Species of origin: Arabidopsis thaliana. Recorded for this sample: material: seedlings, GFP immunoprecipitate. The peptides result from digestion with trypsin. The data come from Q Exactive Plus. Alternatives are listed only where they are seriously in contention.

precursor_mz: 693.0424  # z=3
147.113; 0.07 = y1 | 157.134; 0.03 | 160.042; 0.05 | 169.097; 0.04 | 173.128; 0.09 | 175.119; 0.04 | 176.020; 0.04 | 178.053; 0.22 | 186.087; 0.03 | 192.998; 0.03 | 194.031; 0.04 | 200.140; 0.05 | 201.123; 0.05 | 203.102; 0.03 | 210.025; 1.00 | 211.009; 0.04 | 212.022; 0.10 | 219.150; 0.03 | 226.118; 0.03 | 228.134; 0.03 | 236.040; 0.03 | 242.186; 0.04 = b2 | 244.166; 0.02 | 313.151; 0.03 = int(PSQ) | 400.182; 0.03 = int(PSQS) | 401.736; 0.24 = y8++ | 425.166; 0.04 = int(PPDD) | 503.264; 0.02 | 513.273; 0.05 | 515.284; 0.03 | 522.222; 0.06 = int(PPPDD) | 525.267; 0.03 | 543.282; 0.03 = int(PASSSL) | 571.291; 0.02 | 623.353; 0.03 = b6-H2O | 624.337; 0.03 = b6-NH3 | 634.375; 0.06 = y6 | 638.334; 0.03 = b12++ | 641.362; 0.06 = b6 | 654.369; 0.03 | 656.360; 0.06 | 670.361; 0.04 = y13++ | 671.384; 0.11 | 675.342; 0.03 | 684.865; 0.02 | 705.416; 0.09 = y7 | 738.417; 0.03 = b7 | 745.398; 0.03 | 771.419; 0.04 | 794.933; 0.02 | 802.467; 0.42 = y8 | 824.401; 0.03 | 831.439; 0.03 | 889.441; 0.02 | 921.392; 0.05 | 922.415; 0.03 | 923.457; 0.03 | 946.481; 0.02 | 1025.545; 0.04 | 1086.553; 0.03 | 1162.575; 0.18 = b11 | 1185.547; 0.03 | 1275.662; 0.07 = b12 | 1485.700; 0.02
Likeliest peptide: KLPSQSPPPDDIPASSSLIK
ID confidence: 90%
Alternatives: -
Modifications: none | Molecular formula: C92H153N23O31 | Matched intensity: 35% | Bond coverage: 8 of 19 | Order not shown by the fragments: K1-L2, P3-S6, P8-D11, S15-I19